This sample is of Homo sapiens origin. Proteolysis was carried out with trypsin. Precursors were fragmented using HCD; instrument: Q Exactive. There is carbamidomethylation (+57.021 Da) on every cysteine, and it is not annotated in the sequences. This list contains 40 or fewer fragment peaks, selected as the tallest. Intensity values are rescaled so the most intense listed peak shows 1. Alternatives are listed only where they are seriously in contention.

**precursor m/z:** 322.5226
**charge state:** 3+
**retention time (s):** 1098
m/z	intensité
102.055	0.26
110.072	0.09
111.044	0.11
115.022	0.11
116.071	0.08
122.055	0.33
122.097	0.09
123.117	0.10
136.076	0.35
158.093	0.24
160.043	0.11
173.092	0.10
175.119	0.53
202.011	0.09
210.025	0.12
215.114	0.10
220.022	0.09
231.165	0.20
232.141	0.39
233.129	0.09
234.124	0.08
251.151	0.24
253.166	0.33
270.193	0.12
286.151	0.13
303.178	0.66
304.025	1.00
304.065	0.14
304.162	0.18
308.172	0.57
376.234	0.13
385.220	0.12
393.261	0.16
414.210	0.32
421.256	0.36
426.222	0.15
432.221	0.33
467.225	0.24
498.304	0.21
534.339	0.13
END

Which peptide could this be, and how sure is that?
IHGLLEAGR 0.99

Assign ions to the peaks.
102.055: imm E | 110.072: imm H | 158.093: y1-NH3 | 175.119: y1 | 215.114: y2-NH3 | 232.141: y2 | 251.151: b2 | 286.151: y3-NH3 | 303.178: y3 | 308.172: b3 | 393.261: a4 | 414.210: y4-H2O | 421.256: b4 | 432.221: y4 | 534.339: b5

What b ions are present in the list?
b2, b3, b4 and b5.